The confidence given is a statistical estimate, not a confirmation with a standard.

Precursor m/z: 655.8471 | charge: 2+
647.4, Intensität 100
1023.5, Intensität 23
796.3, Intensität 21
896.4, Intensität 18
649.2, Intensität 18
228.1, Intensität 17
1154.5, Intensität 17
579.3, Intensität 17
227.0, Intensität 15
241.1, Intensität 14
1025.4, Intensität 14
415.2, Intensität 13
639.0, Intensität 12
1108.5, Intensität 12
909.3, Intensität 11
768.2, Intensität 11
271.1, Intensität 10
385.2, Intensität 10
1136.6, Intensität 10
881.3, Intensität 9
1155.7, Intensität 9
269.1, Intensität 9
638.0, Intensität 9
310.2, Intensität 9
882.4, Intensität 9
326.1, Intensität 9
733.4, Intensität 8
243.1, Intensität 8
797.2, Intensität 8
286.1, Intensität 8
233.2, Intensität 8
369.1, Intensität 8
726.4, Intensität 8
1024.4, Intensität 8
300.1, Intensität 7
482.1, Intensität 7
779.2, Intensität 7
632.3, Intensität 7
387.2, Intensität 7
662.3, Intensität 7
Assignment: REEYAFLNLR (99%)
Monoisotopic mass: 1309.6779 Da; Precursor mass error: +1.3 ppm; Bonds covered: 9 of 9; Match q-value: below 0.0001; Order taken from the database: none
Ions assigned:
647.4, Intensität 100 unknown
1023.5, Intensität 23 b_8
796.3, Intensität 21 b_6
896.4, Intensität 18 y_7
649.2, Intensität 18 b_5
228.1, Intensität 17 unknown
1154.5, Intensität 17 y_9
579.3, Intensität 17 unknown
227.0, Intensität 15 unknown
241.1, Intensität 14 unknown
1025.4, Intensität 14 y_8
415.2, Intensität 13 b_3
639.0, Intensität 12 unknown
1108.5, Intensität 12 unknown
909.3, Intensität 11 b_7
768.2, Intensität 11 unknown
271.1, Intensität 10 y_2-NH3
385.2, Intensität 10 y_3-NH3
1136.6, Intensität 10 b_9
881.3, Intensität 9 unknown
1155.7, Intensität 9 y_9 13C
269.1, Intensität 9 b_2-NH3
638.0, Intensität 9 unknown
310.2, Intensität 9 unknown
882.4, Intensität 9 unknown
326.1, Intensität 9 unknown
733.4, Intensität 8 y_6
243.1, Intensität 8 unknown
797.2, Intensität 8 b_6 13C
286.1, Intensität 8 b_2
233.2, Intensität 8 unknown
369.1, Intensität 8 unknown
726.4, Intensität 8 unknown
1024.4, Intensität 8 b_8 13C
300.1, Intensität 7 unknown
482.1, Intensität 7 unknown
779.2, Intensität 7 b_6-NH3
632.3, Intensität 7 b_5-NH3
387.2, Intensität 7 a_3
662.3, Intensität 7 y_5

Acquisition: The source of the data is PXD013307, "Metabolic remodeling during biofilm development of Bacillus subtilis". The sample derives from Bacillus subtilis subsp. subtilis NCIB 3610 = ATCC 6051 = DSM 10. Experimental condition: strain: NCIB 3610; material: pellicle biofilm cells; time: 32 h. The proteins underwent trypsin digestion. Fragmentation type: HCD. Fragment m/z values are accurate only to about 0.5.